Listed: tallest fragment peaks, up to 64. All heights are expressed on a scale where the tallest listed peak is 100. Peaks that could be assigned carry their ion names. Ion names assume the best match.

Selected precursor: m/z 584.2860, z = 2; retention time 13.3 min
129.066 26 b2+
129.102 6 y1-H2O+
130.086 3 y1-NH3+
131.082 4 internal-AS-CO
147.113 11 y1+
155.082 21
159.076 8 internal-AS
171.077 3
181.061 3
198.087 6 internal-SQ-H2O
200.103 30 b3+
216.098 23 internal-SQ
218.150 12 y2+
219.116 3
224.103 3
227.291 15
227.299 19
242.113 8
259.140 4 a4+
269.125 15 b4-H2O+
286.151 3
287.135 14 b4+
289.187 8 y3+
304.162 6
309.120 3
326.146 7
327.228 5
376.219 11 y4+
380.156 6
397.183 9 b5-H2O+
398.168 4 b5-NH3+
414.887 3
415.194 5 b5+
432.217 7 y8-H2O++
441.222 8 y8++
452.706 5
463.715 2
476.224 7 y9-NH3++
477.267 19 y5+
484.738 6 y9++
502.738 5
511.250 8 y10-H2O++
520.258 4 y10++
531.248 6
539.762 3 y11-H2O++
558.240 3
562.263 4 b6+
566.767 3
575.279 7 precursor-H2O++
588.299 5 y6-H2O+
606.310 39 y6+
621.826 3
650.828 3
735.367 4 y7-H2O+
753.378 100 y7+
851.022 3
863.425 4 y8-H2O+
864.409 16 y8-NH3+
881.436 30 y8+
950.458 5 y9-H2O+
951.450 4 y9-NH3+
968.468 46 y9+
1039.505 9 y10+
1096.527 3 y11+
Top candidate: AGASQFETSAAK
Match confidence: 0.99
PTMs: none
Molecular formula: C49H78N14O19
Mass error: +0.6 ppm
Explained intensity: 79%
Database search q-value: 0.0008
Precursor neutral mass: 1166.557 Da
Residues whose order the peaks leave open: none

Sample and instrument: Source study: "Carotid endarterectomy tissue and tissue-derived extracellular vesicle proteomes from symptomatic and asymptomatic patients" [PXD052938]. The sample was taken from Homo sapiens. The protease used was trypsin. The instrument in this experiment was Orbitrap Exploris 480; ions were fragmented by HCD.